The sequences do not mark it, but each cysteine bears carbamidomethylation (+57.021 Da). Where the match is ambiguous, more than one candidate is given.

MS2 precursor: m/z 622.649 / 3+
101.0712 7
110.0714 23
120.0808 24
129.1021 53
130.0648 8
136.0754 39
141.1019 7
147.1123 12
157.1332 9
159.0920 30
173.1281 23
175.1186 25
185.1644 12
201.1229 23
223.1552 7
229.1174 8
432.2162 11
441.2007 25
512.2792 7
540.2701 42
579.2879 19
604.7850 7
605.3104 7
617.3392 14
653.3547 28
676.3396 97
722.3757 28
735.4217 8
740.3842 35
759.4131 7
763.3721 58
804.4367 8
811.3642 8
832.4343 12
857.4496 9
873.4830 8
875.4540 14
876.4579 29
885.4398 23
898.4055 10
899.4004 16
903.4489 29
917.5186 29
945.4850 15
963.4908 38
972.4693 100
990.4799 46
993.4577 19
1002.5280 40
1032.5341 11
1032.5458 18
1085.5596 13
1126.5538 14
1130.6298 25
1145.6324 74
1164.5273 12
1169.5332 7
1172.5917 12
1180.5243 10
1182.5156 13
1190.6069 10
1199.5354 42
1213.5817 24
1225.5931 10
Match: M(+15.99)RHVISYSLSPFEQR
Confidence: 98%
Modified residues: oxidation on M1; Cleavages seen: 11 of 14; Protein's organism: Homo sapiens; Order taken from the database: M1-H3, E13-Q14
Peak labels: 175.1186: y1 | 432.2162: y3 | 579.2879: y4 | 676.3396: y5 | 763.3721: y6 | 876.4579: y7 | 963.4908: y8 | 1126.5538: y9 | 1213.5817: y10 | 441.2007: b3 | 540.2701: b4 | 653.3547: b5 | 740.3842: b6 | 903.4489: b7 | 990.4799: b8 | 1190.6069: b10 | 945.4850: y8-18 | 722.3757: b6-18 | 885.4398: b7-18 | 972.4693: b8-18 | 1085.5596: b9-18 | 1172.5917: b10-18 | 512.2792: a4 | 875.4540: a7 | 173.1281: int(IS-28) | 201.1229: int(IS) | 101.0712: Imm-Q | 110.0714: Imm-H | 120.0808: Imm-F | 136.0754: Imm-Y

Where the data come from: The biological material was derived from Homo sapiens. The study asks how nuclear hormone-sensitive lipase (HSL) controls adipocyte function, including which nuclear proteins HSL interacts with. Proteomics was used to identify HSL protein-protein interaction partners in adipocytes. For digestion, trypsin was used. The instrument used was Q Exactive. Where isotope peaks gave a fragment's charge, it was converted to its singly charged m/z.